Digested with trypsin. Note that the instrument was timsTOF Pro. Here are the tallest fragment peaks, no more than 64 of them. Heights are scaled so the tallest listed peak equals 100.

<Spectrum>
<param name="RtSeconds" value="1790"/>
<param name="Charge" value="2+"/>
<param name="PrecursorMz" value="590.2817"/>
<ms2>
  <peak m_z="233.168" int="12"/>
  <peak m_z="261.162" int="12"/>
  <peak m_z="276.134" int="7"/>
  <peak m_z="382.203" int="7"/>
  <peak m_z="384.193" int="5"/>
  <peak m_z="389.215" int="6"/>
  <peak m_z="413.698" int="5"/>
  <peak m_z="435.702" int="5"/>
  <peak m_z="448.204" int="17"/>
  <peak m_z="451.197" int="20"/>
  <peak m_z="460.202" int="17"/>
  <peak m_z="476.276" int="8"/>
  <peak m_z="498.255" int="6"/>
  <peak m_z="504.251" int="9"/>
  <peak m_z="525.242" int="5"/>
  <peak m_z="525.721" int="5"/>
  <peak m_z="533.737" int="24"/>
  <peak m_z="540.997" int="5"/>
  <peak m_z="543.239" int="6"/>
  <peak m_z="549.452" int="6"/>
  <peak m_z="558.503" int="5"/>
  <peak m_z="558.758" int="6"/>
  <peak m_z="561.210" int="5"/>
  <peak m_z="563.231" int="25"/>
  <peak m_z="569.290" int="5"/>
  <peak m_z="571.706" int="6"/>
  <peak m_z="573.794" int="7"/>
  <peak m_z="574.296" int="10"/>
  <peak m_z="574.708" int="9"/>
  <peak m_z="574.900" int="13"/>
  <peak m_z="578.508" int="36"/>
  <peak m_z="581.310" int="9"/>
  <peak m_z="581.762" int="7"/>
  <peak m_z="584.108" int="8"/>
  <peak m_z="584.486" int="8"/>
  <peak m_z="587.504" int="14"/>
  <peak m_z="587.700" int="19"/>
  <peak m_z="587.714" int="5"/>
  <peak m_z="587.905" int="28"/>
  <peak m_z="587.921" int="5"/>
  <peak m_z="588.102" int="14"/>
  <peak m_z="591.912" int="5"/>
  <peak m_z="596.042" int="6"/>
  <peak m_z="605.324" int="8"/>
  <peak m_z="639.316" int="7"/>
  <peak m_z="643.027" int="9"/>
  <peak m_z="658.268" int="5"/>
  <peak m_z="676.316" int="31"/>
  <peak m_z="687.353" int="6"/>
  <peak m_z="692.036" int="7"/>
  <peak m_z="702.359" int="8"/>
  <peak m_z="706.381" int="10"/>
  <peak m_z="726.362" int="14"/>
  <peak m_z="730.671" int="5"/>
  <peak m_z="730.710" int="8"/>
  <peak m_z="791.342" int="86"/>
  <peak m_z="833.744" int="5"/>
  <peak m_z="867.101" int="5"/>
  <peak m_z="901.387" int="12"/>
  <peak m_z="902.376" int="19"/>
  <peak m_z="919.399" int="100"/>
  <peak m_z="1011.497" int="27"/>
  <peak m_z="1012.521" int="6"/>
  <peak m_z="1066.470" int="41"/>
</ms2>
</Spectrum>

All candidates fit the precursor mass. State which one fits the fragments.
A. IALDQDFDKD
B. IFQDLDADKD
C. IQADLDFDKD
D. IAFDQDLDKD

The answer is IFQDLDADKD, option B. In terms of matched b and y ions, the counts are 2 for A, 11 for B, 2 for C and 2 for D.

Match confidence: 0.99
Peak identities:
919.399 → y(8)
791.342 → y(7)
1066.470 → y(9)
676.316 → y(6)
563.231 → y(5)
533.737 → y(9)++
451.197 → y(8)-H2O++
902.376 → y(8)-NH3
460.202 → y(8)++
448.204 → y(4)
901.387 → b(8)-NH3
261.162 → b(2)
233.168 → a(2)
504.251 → b(4)
581.762 → p-NH3++
276.134 → int. FQ
389.215 → b(3)